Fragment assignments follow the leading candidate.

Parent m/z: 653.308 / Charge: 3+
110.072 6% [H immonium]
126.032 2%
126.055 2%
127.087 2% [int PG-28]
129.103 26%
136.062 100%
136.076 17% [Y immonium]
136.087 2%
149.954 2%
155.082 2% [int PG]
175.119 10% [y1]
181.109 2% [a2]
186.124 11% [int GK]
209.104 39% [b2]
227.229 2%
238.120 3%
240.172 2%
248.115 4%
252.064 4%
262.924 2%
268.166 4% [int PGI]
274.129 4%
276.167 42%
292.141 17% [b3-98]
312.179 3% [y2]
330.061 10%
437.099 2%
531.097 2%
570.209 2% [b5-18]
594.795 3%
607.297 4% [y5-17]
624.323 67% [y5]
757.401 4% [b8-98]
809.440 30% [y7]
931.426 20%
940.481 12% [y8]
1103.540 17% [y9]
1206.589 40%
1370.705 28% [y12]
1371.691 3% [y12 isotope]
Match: AHT[Phospho]PTPGIYMGKPSQHR (very likely)
PTMs: phosphorylation on T3
Matched intensity: 50%
Cleavages seen: 8 of 16
Protein match: RRM domain-containing protein (A0A913WWF5)
Position in protein: 202-218

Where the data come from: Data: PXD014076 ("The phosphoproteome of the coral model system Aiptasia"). Sample source (organism): Exaiptasia diaphana. Recorded for this sample: material: whole anemones; extract: TiO2 phosphopeptide enrichment after high pH fractionation. Proteolysis: trypsin. The software merged each recognised isotope cluster into one peak at charge 1.